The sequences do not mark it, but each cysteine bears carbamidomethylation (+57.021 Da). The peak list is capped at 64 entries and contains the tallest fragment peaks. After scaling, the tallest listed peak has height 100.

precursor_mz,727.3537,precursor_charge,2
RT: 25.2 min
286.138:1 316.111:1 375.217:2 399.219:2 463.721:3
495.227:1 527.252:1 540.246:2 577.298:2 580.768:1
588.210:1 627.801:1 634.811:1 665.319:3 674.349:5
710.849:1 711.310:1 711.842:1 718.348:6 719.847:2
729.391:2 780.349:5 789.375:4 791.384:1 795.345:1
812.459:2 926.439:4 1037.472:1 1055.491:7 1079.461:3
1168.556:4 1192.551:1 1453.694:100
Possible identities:
#1 GEVLEHDPMALDK | confident, 99%
Modifications: none
Monoisotopic mass: 1452.6919 Da
Error: +0.7 ppm
Explained intensity: 89%
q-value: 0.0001
Protein's organism: Caulobacter vibrioides
Neutral mass: 1452.693 Da
Annotated peaks:
286.138:1 [b3] 316.111:1 [unassigned] 375.217:2 [y3] 399.219:2 [b4] 463.721:3 [y8^2+]
495.227:1 [unassigned] 527.252:1 [unassigned] 540.246:2 [b10^2+] 577.298:2 [y5] 580.768:1 [unassigned]
588.210:1 [unassigned] 627.801:1 [unassigned] 634.811:1 [unassigned] 665.319:3 [b6] 674.349:5 [y6]
710.849:1 [unassigned] 711.310:1 [unassigned] 711.842:1 [unassigned] 718.348:6 [parent-H2O^2+] 719.847:2 [unassigned]
729.391:2 [unassigned] 780.349:5 [b7] 789.375:4 [y7] 791.384:1 [unassigned] 795.345:1 [unassigned]
812.459:2 [unassigned] 926.439:4 [y8] 1037.472:1 [y9-H2O] 1055.491:7 [y9] 1079.461:3 [b10]
1168.556:4 [y10] 1192.551:1 [b11] 1453.694:100 [parent]

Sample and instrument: The sample is from Caulobacter vibrioides NA1000. Recorded for this sample: strain: NA1000; medium: PYE. The proteins had been digested by trypsin. Spectra from timsTOF Pro.